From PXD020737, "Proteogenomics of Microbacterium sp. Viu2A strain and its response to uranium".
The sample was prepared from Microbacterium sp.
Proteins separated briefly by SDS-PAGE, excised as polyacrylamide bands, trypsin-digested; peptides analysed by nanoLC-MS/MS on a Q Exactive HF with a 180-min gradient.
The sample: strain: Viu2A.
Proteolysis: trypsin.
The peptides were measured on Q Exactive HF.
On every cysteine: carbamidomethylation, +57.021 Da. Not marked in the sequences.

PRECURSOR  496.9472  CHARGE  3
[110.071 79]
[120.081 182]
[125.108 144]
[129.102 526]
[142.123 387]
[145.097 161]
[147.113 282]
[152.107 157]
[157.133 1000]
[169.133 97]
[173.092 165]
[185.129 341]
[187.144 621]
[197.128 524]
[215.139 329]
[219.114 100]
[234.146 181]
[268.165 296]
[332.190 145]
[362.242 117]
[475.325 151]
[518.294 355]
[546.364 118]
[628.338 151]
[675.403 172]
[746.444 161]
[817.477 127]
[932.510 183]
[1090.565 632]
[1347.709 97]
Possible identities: {"LTAIGTDAAEALKSK": "99%"}
Share of listed intensity explained: 78%
Cleavages seen: 11 of 14
Protein: Transaldolase (tal, A0ACD4BAX5)
Protein positions: 217-231
Assigned peaks:
147.113 y1
234.146 y2
362.242 y3
475.325 y4
546.364 y5
675.403 y6
746.444 y7
817.477 y8
932.510 y9
1090.565 y11
215.139 b2
628.338 b13 2+
129.102 y1-H2O
197.128 b2-H2O
268.165 b3-H2O
187.144 a2
145.097 internal TA-CO
157.133 internal AI-CO
173.092 internal TA
185.129 internal AI